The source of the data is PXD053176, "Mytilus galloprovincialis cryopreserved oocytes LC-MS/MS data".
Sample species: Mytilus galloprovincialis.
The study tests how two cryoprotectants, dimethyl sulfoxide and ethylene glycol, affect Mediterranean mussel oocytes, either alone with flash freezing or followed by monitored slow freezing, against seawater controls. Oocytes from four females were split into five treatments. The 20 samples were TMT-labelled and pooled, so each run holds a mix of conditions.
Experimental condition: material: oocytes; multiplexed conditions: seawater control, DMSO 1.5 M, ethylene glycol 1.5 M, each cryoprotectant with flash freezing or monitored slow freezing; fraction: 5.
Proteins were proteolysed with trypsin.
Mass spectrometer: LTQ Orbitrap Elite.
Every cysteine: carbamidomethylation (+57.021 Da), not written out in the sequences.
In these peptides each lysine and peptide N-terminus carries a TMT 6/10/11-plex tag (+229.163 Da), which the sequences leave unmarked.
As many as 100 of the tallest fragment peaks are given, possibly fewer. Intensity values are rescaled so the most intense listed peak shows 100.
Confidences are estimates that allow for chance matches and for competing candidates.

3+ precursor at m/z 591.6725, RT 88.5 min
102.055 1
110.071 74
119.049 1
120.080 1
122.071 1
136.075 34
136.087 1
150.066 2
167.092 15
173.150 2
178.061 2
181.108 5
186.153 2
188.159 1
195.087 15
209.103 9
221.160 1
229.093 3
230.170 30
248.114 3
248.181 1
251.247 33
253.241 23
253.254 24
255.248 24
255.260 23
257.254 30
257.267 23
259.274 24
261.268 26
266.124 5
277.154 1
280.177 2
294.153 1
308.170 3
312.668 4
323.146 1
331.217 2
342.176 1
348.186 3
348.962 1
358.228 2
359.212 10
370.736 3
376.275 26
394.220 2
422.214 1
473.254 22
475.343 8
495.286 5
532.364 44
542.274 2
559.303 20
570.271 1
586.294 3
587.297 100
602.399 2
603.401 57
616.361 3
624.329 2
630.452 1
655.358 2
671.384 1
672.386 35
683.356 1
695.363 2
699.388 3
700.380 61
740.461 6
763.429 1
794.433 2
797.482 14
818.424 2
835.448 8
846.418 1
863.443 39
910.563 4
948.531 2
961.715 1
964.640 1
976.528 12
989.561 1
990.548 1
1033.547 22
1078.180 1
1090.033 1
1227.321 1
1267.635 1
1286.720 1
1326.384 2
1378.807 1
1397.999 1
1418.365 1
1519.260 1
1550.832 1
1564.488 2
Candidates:
#1 ENNIYLGHAGVK (near certain, 99%)
Modified residues: only the fixed ones
Theoretical neutral mass: 1771.9987 Da
Explained intensity: 69%
Bond coverage: 11 of 11
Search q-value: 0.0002
Observed mass: 1771.996 Da
Annotation: 376.275 y1; 475.343 y2; 532.364 y3; 603.401 y4; 740.461 y5; 370.736 y5++; 797.482 y6; 910.563 y7; 359.212 b1; 473.254 b2; 587.297 b3; 700.380 b4; 863.443 b5; 976.528 b6; 1033.547 b7; 699.388 y11-NH3++; 570.271 b3-NH3; 683.356 b4-NH3; 846.418 b5-NH3; 331.217 a1; 559.303 a3; 672.386 a4; 835.448 a5; 948.531 a6; 167.092 int GH-CO; 181.108 int HA-CO; 195.087 int GH; 209.103 int HA; 229.093 int NN; 266.124 int GHA; 277.154 int IY; 308.170 int LGH; 323.146 int GHAG; 342.176 int NNI; 102.055 Imm-E; 110.071 Imm-H; 136.075 Imm-Y; 230.170 tag ion